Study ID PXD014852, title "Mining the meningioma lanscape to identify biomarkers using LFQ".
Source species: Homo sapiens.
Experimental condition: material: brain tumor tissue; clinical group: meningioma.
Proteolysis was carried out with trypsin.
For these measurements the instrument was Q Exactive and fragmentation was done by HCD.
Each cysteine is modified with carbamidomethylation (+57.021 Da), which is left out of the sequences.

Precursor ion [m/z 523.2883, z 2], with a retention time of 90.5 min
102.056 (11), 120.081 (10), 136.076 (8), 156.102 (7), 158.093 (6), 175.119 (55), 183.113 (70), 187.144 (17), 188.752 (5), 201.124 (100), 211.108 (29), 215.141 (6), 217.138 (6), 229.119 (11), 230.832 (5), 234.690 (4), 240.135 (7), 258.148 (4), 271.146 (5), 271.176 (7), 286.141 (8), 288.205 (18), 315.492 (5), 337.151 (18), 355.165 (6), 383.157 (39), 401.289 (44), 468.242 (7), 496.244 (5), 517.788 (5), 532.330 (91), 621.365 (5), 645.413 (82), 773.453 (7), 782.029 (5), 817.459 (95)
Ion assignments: 102.056 a1 | 158.093 y1-NH3 | 175.119 y1 | 201.124 a2 | 211.108 b2-H2O | 229.119 b2 | 258.148 a3 | 271.176 y2-NH3 | 286.141 b3 | 288.205 y2 | 383.157 b4-H2O | 401.289 y3 | 496.244 b5-H2O | 532.330 y4 | 645.413 y5 | 817.459 y7
Candidates:
#1 EVGDIMLIR 99%
Formula: C45H80N12O14S | Theoretical neutral mass: 1044.5638 Da | Intensity explained: 74% | Cleavages seen: 7 of 8 | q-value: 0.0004 | Protein's organism: Homo sapiens | Termini: one end was not made by the enzyme